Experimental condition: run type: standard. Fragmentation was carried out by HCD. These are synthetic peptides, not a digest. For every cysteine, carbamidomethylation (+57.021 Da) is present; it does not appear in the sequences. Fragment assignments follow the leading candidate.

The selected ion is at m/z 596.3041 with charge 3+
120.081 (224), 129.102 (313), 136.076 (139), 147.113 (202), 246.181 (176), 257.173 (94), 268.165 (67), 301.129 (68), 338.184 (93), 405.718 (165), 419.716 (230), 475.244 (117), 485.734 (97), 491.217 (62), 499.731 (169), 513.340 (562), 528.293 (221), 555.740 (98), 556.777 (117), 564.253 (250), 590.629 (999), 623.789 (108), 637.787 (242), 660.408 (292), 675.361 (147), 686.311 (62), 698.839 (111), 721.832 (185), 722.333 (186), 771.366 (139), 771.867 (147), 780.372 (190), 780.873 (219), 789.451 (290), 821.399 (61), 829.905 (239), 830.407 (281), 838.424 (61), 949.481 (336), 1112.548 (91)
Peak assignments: y1 +K 147.113 | y2 +V 246.181 | y5 +PAV 513.340 | y5++ 257.173 | y6 +F 660.408 | y7 +E 789.451 | y8 +C 949.481 | y8++ 475.244 | y9 +Y 1112.548 | y9++ 556.777 | y11++ +HF 698.839 | y12++ +Y 780.372 | y13++ +V 829.905 | b4 528.293 | b5 +F 675.361 | b5++ 338.184 | b6 +Y 838.424 | b6++ 419.716 | b7++ +C 499.731 | b8++ +E 564.253 | b9++ +F 637.787 | b10++ +P 686.311 | b11++ +A 721.832 | b12++ +V 771.366 | y1-H2O 129.102 | b6-NH3 821.399 | b7-NH3++ 491.217 | b8-NH3++ 555.740 | precursor-NH3+++ 590.629 | int PAV 268.165 | int YH 301.129 | imm F 120.081 | imm Y 136.076 | b11++ isotope 722.333 | b12++ isotope 771.867 | y12++ isotope 780.873 | y13++ isotope 830.407
Interpretation: KVYHFYCEFPAVVK
How sure: almost certain, 99%
Elemental formula: C87H123N19O20S
Monoisotopic mass: 1785.8912 Da
Error: -0.4 ppm
Matched intensity: 95%
Neutral mass: 1785.890 Da
Order not shown by the fragments: none